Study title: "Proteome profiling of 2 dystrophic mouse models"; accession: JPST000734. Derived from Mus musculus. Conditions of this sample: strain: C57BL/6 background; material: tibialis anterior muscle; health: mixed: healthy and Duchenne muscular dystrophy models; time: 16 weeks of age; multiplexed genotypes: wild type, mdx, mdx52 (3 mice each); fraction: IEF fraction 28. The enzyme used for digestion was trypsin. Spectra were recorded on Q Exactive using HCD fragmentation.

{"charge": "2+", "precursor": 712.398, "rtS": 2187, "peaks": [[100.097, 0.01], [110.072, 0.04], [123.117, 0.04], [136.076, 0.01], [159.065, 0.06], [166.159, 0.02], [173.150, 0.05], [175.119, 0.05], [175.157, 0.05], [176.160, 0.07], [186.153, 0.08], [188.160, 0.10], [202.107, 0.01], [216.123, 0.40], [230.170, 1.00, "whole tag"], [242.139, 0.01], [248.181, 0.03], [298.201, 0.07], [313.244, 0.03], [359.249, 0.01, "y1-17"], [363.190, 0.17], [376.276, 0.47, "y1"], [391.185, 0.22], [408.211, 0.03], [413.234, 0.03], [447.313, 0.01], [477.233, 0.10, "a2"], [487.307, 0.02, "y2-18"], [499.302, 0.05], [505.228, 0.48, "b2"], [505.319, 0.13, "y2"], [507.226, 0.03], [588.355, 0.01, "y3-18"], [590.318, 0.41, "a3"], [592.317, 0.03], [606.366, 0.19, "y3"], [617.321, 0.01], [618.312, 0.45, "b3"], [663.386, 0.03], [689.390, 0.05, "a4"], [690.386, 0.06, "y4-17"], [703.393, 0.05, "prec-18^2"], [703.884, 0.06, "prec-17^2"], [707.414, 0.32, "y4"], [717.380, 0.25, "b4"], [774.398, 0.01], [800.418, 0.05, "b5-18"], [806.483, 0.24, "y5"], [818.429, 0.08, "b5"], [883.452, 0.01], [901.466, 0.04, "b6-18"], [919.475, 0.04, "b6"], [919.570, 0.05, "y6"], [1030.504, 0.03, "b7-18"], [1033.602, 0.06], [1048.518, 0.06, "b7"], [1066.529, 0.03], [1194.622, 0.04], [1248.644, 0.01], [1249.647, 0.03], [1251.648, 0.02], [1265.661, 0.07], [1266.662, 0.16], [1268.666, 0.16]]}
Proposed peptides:
* (+229.16)-C(+57.02)N(+0.98)IVTTEK(+229.16), 99%
Molecular formula: C55[13C]8H108N12[15N]2O20S
Monoisotopic mass: 1422.7794 Da
Protein match: Titin (Ttn, A2ASS6)
Residues: 6920-6927
Species: Mus musculus
Measured neutral mass: 1422.781 Da